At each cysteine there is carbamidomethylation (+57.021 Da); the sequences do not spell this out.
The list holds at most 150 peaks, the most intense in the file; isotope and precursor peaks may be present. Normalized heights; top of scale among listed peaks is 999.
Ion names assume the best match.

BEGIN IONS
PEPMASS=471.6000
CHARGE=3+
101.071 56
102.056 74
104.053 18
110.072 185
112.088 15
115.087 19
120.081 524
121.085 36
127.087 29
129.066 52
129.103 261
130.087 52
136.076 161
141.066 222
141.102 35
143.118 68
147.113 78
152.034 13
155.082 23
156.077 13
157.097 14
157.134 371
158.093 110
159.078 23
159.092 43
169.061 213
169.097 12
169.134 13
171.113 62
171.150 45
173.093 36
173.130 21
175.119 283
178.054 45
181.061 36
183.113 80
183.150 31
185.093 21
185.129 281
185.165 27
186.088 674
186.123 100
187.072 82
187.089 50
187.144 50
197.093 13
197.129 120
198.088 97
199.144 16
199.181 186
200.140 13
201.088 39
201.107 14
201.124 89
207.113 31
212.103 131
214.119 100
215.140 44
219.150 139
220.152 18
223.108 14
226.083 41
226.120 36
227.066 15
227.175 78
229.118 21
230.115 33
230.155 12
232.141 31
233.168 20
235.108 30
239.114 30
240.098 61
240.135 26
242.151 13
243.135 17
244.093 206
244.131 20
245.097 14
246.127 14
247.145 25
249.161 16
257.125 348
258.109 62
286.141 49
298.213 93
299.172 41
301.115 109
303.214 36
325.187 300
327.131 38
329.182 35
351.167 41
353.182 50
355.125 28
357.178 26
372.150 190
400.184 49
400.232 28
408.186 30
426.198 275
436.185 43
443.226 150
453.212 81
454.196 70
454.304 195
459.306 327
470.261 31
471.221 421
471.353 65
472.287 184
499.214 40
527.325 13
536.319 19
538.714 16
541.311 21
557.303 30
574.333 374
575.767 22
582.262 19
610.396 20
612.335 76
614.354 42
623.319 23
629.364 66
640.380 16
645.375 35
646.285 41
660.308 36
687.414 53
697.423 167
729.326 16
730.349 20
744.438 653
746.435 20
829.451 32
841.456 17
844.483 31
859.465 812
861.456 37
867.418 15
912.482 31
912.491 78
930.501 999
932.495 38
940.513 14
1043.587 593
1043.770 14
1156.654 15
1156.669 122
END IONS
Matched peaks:
930.501  y9
859.465  y8
186.088  b2
744.438  y7
1043.587  y10
574.333  y5
157.134  int AL-CO
257.125  b3
459.306  y4
175.119  y1
185.129  int AL
129.103  int GV-CO
169.061  b2-NH3
244.093  int AN[Deamidated]G
199.181  int LL-CO
1156.669  y11
158.093  a2
298.213  int ALL
201.124  int LD-CO
187.072  int AN[Deamidated]
227.175  int LL
912.491  y9-H2O
143.118  int GL-CO
171.113  int GL
240.098  b3-NH3
687.414  y6
187.089  b2 iso1
353.182  b4-NH3
286.141  int N[Deamidated]GL
614.354  y12 2+
299.172  int NAL
303.214  y2
239.114  b3-H2O
557.303  y5-NH3
357.178  int LAN[Deamidated]G
159.078  int AN[Deamidated]-CO
229.118  int LD
536.319  b6-H2O
841.456  y8-H2O
112.088  R-NH3 immonium
157.097  int GV
245.097  int AN[Deamidated]G iso1
230.155  y4 2+
Best hit: ANALLAN[Deamidated]GLDGVKR - 0.99
Chemical formula: C60H105N19O20
Calculated monoisotopic mass: 1411.7783 Da
Precursor error: -0.1 ppm
Intensity explained: 55%
Bond coverage: 11 of 13
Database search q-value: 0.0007
Protein: Phosphoglucomutase (pgm, A0A7H8UJR2)
Protein's organism: Enterobacter cloacae
Neutral mass: 1411.778 Da
Residues the ladder does not order: A1-N2, G11-V12

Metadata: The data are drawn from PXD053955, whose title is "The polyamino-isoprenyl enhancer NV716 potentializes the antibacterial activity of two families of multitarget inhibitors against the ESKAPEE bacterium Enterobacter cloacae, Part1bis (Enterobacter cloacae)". Organism: Enterobacter cloacae. Experimental condition: strain: ATCC 23355; material: cell lysate; extract: streptavidin enrichment of click-labelled proteins. The protein sample was treated with trypsin for digestion. The measurements were made on Q Exactive Plus. The peak lists were processed by MaxQuant, which moves fragments of known charge to their 1+ m/z.